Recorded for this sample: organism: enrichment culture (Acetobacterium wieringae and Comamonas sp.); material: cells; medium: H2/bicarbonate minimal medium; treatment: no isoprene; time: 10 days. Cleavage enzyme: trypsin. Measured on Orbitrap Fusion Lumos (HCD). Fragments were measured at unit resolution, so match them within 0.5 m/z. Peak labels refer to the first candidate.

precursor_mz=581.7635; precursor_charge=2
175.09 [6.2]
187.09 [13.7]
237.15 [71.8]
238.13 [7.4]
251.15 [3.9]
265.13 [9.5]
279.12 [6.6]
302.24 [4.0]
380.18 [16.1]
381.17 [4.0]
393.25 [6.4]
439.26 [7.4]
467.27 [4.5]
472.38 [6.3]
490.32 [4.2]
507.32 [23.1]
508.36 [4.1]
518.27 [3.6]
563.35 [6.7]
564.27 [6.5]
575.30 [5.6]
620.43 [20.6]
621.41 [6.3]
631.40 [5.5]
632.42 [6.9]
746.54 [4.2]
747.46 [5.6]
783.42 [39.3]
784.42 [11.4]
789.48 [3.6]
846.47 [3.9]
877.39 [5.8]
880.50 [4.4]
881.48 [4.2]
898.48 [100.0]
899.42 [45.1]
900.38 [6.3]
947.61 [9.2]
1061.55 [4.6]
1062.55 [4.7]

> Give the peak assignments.
175.09 -> y1, 237.15 -> a2, 265.13 -> b2, 380.18 -> b3, 381.17 -> b3 13C, 393.25 -> y3, 490.32 -> y4-NH3, 507.32 -> y4, 508.36 -> y4 13C, 620.43 -> y5, 621.41 -> y5 13C, 783.42 -> y6, 784.42 -> y6 13C, 880.50 -> y7-H2O, 898.48 -> y7, 899.42 -> y7 13C, 1061.55 -> y8

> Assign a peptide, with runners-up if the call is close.
TYDYINSMR (high)

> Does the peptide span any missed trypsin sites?
Count: 0.

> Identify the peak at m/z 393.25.
The ion observed at m/z 393.25 is y3. It represents the last 3 residues (SMR), charge 1+.